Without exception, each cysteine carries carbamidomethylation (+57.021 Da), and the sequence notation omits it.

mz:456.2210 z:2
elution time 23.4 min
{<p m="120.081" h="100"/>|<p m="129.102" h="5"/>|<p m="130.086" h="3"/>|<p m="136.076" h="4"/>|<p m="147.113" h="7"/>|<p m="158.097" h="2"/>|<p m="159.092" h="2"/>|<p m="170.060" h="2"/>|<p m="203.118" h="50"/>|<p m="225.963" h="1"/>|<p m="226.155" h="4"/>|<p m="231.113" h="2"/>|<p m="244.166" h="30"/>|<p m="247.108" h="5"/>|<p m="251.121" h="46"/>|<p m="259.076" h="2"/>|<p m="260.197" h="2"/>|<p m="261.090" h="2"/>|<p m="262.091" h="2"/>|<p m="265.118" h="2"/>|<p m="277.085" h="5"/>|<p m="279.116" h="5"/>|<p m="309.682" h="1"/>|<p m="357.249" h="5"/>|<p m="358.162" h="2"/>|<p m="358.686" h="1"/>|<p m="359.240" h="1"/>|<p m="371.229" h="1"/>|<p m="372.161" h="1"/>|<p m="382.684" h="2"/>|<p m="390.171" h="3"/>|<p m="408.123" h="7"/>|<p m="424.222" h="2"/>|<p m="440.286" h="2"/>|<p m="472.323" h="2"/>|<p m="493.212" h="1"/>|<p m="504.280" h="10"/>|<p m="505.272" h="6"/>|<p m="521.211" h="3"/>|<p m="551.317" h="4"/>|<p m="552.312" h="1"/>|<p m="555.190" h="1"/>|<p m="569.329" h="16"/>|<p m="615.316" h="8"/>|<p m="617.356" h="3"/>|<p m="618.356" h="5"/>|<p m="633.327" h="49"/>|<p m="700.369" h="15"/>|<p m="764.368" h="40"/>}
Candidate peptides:
- FMEM[Oxidation]LPK | 0.99
PTMs: oxidation on M4
Bonds covered: 6 of 6
Measured neutral mass: 910.427 Da
Residues whose order the peaks leave open: none
Interpreted peaks:
{<p m="120.081" h="100"/> = imm(F)|<p m="129.102" h="5"/> = y_1-H2O|<p m="130.086" h="3"/> = y_1-NH3|<p m="136.076" h="4"/> = ?|<p m="147.113" h="7"/> = y_1|<p m="158.097" h="2"/> = ?|<p m="159.092" h="2"/> = ?|<p m="170.060" h="2"/> = ?|<p m="203.118" h="50"/> = ?|<p m="225.963" h="1"/> = ?|<p m="226.155" h="4"/> = y_2-H2O|<p m="231.113" h="2"/> = ?|<p m="244.166" h="30"/> = y_2|<p m="247.108" h="5"/> = ?|<p m="251.121" h="46"/> = a_2|<p m="259.076" h="2"/> = internal-EM[Oxidation]-H2O|<p m="260.197" h="2"/> = ?|<p m="261.090" h="2"/> = internal-ME|<p m="262.091" h="2"/> = ?|<p m="265.118" h="2"/> = ?|<p m="277.085" h="5"/> = internal-EM[Oxidation]|<p m="279.116" h="5"/> = b_2|<p m="309.682" h="1"/> = ?|<p m="357.249" h="5"/> = y_3|<p m="358.162" h="2"/> = ?|<p m="358.686" h="1"/> = ?|<p m="359.240" h="1"/> = ?|<p m="371.229" h="1"/> = ?|<p m="372.161" h="1"/> = internal-EM[Oxidation]L-H2O|<p m="382.684" h="2"/> = y_6^2|<p m="390.171" h="3"/> = internal-EM[Oxidation]L|<p m="408.123" h="7"/> = internal-MEM[Oxidation]|<p m="424.222" h="2"/> = parent-CH4SO^2|<p m="440.286" h="2"/> = y_4-CH4SO|<p m="472.323" h="2"/> = ?|<p m="493.212" h="1"/> = ?|<p m="504.280" h="10"/> = y_4|<p m="505.272" h="6"/> = ?|<p m="521.211" h="3"/> = internal-MEM[Oxidation]L|<p m="551.317" h="4"/> = ?|<p m="552.312" h="1"/> = ?|<p m="555.190" h="1"/> = b_4|<p m="569.329" h="16"/> = y_5-CH4SO|<p m="615.316" h="8"/> = y_5-H2O|<p m="617.356" h="3"/> = ?|<p m="618.356" h="5"/> = ?|<p m="633.327" h="49"/> = y_5|<p m="700.369" h="15"/> = y_6-CH4SO|<p m="764.368" h="40"/> = y_6}

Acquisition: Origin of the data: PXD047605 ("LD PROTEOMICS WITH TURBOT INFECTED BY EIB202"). The sample was prepared from Scophthalmus maximus. The proteins had been digested by trypsin. Tandem mass spectra were obtained on Q Exactive HF by means of HCD fragmentation.